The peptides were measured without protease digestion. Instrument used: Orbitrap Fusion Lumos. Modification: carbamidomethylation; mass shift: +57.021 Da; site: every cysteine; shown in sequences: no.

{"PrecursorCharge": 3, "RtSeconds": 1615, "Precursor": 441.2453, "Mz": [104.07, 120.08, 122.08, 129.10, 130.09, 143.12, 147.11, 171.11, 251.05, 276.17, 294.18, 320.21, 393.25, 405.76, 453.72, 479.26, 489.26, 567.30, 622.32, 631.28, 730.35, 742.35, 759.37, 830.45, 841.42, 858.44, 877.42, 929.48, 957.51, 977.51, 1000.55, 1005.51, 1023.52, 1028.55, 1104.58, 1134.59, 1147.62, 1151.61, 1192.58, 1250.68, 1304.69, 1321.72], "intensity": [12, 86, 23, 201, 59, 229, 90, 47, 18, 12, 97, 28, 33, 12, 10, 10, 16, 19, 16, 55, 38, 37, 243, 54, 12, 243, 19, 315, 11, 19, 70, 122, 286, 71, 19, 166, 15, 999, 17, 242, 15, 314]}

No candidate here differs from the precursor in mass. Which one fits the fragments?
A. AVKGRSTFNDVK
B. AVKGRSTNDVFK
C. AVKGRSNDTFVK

Answer: B
How many b and y ions does each candidate match? 6 for A, 10 for B and 7 for C.

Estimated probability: 0.99
What each peak is:
F immonium 120.08
y1-H2O 129.10
y1-NH3 130.09
a2 143.12
y1 147.11
b2 171.11
y2-H2O 276.17
y2 294.18
y3 393.25
y10-H2O^2 567.30
y5 622.32
b9 929.48
a10 1000.55
y9-H2O 1005.51
y9 1023.52
b10 1028.55
y10-NH3 1134.59
y10 1151.61
y11 1250.68
p 1321.72